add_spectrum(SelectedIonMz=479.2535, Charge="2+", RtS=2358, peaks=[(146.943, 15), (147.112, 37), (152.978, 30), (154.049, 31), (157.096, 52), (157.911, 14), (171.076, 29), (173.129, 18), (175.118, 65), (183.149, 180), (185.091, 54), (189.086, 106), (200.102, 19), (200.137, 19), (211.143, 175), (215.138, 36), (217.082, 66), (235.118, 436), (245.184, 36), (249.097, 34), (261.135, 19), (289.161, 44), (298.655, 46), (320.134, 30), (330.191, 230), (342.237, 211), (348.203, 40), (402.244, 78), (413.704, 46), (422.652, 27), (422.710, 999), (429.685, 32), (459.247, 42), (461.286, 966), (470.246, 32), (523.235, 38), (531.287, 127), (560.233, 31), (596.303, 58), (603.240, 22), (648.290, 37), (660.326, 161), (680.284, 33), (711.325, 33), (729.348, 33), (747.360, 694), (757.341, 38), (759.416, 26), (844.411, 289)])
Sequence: LPSEELNR (prob. 99%)
Bonds covered: 7 of 7
Precursor neutral mass: 956.492 Da
Cleavage: one end was not made by the enzyme
Stretches of unproven order: none
Identified fragments: 157.096 -> internal PS-CO, 175.118 -> y1, 183.149 -> a2, 185.091 -> internal PS, 189.086 -> internal SE-CO, 211.143 -> b2, 217.082 -> internal SE, 289.161 -> y2, 402.244 -> y3, 413.704 -> y7-H2O²⁺, 422.710 -> y7²⁺, 470.246 -> p-H2O²⁺, 531.287 -> y4, 660.326 -> y5, 729.348 -> y6-H2O, 747.360 -> y6, 844.411 -> y7

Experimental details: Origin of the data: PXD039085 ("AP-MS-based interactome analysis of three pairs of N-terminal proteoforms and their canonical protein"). This one is from Homo sapiens. Sample conditions: strain: HEK293T; material: cells (anti-FLAG pull-down from lysate); treatment: bait PAIP1-FLAG canonical (full-length). The protease here was trypsin. For these measurements the instrument was Q Exactive HF and fragmentation was done by HCD.